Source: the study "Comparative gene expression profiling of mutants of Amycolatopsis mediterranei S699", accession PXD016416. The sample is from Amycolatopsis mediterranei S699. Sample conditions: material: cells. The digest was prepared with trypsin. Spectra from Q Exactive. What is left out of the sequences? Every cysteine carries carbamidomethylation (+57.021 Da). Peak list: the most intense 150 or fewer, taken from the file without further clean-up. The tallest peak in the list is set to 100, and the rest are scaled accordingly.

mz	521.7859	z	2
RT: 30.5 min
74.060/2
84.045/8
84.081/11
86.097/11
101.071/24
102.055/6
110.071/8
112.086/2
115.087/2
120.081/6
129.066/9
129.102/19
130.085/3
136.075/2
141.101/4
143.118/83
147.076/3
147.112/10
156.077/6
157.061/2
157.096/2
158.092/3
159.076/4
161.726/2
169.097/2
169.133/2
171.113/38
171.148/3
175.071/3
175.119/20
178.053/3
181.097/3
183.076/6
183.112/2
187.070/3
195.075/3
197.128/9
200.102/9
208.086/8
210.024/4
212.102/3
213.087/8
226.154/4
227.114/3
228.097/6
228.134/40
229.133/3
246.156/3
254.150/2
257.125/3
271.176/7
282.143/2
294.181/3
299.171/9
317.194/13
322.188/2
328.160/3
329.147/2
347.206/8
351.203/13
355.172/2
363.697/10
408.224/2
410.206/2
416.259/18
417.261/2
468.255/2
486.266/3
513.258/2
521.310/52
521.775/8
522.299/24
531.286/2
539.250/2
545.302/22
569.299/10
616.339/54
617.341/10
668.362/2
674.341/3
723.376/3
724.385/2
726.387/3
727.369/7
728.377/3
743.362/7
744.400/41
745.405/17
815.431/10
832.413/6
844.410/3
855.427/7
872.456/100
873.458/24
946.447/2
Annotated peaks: y1 (175.119); y2 (246.156); y3 (317.194); y4 (416.259); y5 (545.302); y6 (616.339); y7 (744.400); y8 (815.431); y8++ (408.224); y9 (872.456); y10++ (486.266); b2 (171.113); b3 (228.134); b4 (299.171); y1-NH3 (158.092); y2-NH3 (229.133); y7-NH3 (727.369); y7-H2O++ (363.697); y9-NH3 (855.427); b5-NH3 (410.206); a2 (143.118); a4 (271.176); int(GA) (129.066); int(VG-CO) (129.102); int(VG) (157.096); int(AQ) (200.102); int(GAQ) (257.125); int(GAQA) (328.160); int(QAE) (329.147); imm(E-H2O) (84.045); imm(Q) (101.071); imm(E) (102.055); imm(R-NH3) (112.086); y4 isotope (417.261); y6 isotope (617.341); y7-NH3 isotope (728.377); y7 isotope (745.405); y9 isotope (873.458)
Top hit: AVGAQAEVAAR, 99%
Modified residues: none | Formula: C43H75N15O15 | Calculated monoisotopic mass: 1041.5567 Da | Precursor error: +0.5 ppm | Matched intensity: 67% | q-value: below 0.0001 | Species: Amycolatopsis mediterranei | Measured neutral mass: 1041.557 Da | Stretches of unproven order: none